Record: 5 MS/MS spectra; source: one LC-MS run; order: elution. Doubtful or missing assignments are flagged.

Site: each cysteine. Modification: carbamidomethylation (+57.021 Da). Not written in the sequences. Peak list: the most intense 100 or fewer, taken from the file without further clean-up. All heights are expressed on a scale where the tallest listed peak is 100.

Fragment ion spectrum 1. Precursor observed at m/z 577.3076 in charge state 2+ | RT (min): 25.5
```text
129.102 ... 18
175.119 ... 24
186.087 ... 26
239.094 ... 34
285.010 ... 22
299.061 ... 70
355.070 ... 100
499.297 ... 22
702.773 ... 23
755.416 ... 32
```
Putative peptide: ANNVQQPQVR
How sure: 0.90
Error: +0.6 ppm | Intensity explained: 28% | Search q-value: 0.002 | Order not fixed by the main ion series: A1-N2, N3-V4, P7-V9
Explained peaks:
755.416 → y6
186.087 → b2
175.119 → y1
499.297 → y4

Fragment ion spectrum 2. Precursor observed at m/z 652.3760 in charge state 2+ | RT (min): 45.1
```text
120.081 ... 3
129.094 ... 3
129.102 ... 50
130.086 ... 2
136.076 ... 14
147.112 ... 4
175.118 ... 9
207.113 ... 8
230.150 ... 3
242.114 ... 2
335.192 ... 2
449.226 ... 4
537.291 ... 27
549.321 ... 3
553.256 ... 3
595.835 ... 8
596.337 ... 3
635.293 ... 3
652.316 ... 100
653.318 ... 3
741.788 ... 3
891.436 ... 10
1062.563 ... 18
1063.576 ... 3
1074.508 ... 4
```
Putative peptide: unassigned

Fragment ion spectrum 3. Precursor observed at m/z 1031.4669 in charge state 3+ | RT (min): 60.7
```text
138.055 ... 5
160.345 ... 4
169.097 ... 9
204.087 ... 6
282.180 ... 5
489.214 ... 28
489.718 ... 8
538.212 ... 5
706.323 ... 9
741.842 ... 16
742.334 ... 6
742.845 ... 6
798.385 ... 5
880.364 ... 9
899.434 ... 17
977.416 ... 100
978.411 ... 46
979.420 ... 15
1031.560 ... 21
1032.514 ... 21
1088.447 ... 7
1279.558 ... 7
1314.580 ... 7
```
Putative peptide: unidentified

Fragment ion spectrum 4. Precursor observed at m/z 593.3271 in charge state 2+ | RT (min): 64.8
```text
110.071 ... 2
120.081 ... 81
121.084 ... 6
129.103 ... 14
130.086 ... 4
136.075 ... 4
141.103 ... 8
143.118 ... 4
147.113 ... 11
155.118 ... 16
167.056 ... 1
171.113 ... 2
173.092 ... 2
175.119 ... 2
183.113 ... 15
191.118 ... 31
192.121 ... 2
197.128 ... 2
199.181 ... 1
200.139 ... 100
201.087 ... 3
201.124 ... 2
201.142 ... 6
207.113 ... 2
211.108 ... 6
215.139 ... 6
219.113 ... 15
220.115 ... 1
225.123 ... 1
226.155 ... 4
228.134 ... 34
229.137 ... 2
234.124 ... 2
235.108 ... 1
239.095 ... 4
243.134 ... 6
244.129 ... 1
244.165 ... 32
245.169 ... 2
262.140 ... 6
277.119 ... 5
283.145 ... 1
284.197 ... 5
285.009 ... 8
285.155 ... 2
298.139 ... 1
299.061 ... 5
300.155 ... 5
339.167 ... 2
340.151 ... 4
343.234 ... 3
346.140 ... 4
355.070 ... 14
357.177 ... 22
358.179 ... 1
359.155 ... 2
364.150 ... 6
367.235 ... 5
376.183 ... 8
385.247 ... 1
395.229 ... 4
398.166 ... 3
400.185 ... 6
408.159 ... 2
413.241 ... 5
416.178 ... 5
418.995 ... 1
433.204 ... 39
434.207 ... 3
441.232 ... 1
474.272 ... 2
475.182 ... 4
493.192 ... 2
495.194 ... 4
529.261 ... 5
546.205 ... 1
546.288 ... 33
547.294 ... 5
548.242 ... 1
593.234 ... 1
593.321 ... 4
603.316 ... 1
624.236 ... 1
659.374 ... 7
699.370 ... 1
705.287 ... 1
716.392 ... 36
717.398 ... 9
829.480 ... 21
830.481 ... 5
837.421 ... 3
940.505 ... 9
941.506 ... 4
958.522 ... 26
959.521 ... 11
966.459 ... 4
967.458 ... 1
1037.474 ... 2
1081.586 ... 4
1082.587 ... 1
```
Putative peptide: GAVERRSWPK
How sure: 0.35
Lower-ranked matches: another sequence or form, 0.65
Explained peaks:
200.139 → a3
228.134 → b3
244.165 → y2
958.522 → y7
357.177 → b4
829.480 → y6
129.103 → y1-H2O
147.113 → y1
959.521 → y7 iso1
940.505 → y7-H2O
201.142 → a3 iso1
300.155 → int. AVE
830.481 → y6 iso1
941.506 → y7-H2O iso1
130.086 → y1-NH3
226.155 → y2-H2O
245.169 → y2 iso1
229.137 → b3 iso1
339.167 → b4-H2O
358.179 → b4 iso1

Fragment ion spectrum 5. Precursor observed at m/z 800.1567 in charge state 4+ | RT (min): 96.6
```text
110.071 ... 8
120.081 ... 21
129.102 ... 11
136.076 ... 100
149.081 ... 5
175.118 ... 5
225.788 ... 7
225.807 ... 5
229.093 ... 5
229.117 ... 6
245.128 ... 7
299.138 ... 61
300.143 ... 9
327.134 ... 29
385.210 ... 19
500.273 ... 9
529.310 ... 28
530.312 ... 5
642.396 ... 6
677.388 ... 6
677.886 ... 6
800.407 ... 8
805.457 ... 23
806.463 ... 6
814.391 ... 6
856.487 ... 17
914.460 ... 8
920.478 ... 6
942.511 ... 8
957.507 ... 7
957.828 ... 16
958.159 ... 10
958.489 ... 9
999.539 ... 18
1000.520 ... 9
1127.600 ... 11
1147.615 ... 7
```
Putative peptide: YYLNNFVDGTKQDAVDLLQGHYIPAVSR isolated at M+1
How sure: 0.90
Intensity explained: 73% | Order not fixed by the main ion series: L3-D16, P24-S27
Explained peaks:
136.076 → immonium Y
299.138 → a2
327.134 → b2
529.310 → y5
805.457 → y7
120.081 → immonium F
999.539 → y9
1127.600 → y10
300.143 → a2 iso1
500.273 → y9++
110.071 → immonium H
942.511 → y8
957.507 → y26+++
245.128 → y2-NH3
806.463 → y7 iso1
229.117 → int. DL
642.396 → y6
677.388 → y12++
677.886 → y12++ iso1
530.312 → y5 iso1
175.118 → y1
229.093 → int. NN

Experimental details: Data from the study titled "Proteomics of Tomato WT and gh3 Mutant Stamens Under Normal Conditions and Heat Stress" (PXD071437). Source organism: Solanum lycopersicum. Recorded for this sample: strain: Micro-Tom; material: stamens from 10 mm floral buds. Proteins were cut into peptides with trypsin. Instrument = Q Exactive.